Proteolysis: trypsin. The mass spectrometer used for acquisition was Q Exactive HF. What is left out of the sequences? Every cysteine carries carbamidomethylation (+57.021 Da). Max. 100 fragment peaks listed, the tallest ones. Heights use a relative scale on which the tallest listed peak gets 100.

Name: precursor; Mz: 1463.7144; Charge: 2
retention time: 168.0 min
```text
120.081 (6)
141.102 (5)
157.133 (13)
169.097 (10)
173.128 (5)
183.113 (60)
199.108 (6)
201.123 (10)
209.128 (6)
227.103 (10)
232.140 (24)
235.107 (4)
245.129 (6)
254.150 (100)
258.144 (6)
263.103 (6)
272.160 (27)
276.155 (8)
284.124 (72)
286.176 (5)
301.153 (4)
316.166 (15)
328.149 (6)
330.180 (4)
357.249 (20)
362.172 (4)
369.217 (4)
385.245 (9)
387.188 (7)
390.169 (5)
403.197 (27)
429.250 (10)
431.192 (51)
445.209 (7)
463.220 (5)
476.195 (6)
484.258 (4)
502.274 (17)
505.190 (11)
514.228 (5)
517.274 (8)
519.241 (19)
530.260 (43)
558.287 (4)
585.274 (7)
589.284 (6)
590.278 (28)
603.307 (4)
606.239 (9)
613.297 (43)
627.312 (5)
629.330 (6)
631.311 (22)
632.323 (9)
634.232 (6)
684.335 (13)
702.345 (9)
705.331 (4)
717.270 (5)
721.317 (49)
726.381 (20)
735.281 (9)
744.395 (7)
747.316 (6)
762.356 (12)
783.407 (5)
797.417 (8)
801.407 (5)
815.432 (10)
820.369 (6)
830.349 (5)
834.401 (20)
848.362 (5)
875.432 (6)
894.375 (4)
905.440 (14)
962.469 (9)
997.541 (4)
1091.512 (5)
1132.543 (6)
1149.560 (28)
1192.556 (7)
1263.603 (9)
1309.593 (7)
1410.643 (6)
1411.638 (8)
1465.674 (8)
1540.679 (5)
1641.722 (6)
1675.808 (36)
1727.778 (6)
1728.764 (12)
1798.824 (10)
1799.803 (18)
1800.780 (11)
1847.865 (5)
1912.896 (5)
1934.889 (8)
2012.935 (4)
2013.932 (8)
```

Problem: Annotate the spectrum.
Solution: {"b3-18": 254.150, "PAD internal": 284.124, "b2-18": 183.113, "PADF internal": 431.192, "y6": 721.317, "PADFV internal": 530.260, "y5": 590.278, "y10": 1149.560, "b3": 272.160, "PADFVT internal": 631.311, "a4": 357.249, "y7": 834.401, "y4": 519.241, "PFA internal": 316.166, "y8": 905.440, "b2": 201.123, "b8": 815.432, "PFAI internal": 429.250, "b4": 385.245, "y12 13C": 1411.638, "y18 13C": 2013.932, "y2": 276.155, "b8-18": 797.417, "y3-18": 387.188, "y11": 1309.593, "y12": 1410.643, "y2-18": 258.144, "CPFA internal": 476.195, "immonium F": 120.081, "y10-17": 1132.543, "TAI internal": 286.176, "DFVT internal": 463.220, "a2": 173.128, "DFV internal": 362.172, "y18": 2012.935, "b10-18": 997.541}

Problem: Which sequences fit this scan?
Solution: VTAIPADFVTIASTETCPFAIMANEEK (0.99)

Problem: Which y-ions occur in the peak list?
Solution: y2, y4, y5, y6, y7, y8, y10, y11, y12 and y18.